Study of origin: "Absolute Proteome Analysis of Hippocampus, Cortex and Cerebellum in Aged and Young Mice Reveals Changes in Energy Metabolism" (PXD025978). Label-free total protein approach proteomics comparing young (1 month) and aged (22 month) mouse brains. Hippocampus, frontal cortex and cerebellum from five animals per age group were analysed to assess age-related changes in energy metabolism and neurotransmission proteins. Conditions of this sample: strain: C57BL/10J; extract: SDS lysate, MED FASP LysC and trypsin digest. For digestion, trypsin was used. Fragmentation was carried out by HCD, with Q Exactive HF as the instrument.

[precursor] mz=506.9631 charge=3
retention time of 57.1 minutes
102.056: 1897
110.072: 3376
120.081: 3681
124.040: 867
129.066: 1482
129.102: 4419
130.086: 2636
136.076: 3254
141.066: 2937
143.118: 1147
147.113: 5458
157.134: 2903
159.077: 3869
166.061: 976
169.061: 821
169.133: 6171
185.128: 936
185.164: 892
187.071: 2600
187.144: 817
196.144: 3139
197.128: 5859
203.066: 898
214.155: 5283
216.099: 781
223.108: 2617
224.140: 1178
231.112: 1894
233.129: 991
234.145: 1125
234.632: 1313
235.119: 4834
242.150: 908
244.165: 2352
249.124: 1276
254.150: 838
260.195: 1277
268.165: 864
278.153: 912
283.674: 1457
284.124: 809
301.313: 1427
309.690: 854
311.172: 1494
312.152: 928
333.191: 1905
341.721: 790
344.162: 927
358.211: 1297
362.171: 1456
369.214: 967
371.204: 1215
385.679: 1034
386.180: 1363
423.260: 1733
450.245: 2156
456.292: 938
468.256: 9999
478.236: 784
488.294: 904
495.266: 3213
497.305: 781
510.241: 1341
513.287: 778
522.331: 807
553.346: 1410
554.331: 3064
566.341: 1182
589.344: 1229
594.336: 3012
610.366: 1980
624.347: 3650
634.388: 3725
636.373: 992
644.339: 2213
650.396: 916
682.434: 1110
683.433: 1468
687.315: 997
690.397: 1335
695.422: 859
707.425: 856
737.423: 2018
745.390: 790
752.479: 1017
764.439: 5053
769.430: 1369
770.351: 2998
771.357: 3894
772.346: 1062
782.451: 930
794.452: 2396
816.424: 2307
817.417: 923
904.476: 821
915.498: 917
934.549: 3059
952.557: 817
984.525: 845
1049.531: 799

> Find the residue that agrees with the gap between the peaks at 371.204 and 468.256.
Observed 97.052, residue mass 97.053, matched to proline (P).

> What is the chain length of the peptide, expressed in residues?
Peptide length = 15 residues.

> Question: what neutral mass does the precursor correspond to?
Take the m/z, subtract 1.00728, multiply what remains by 3, and you get 1517.867 Da.

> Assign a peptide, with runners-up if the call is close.
  EGIGRVIGLGVPHSK [confident]

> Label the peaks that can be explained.
* 147.113 = y1
* 234.145 = y2
* 371.204 = y3
* 468.256 = y4
* 234.632 = y4++
* 624.347 = y6
* 737.423 = y7
* 794.452 = y8
* 610.366 = y12++
* 695.422 = y14++
* 187.071 = b2
* 782.451 = b8
* 952.557 = b10
* 129.102 = y1-H2O
* 130.086 = y1-NH3
* 450.245 = y4-H2O
* 169.061 = b2-H2O
* 495.266 = b5-H2O
* 594.336 = b6-H2O
* 707.425 = b7-H2O
* 764.439 = b8-H2O
* 934.549 = b10-H2O
* 102.056 = a1
* 159.077 = a2
* 254.150 = GVP internal
* 110.072 = imm H

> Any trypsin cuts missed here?
Yes; the enzyme missed 1, after R5.

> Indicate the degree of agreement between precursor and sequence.
Against the calculated m/z of 506.9632, the error is -0.2 ppm.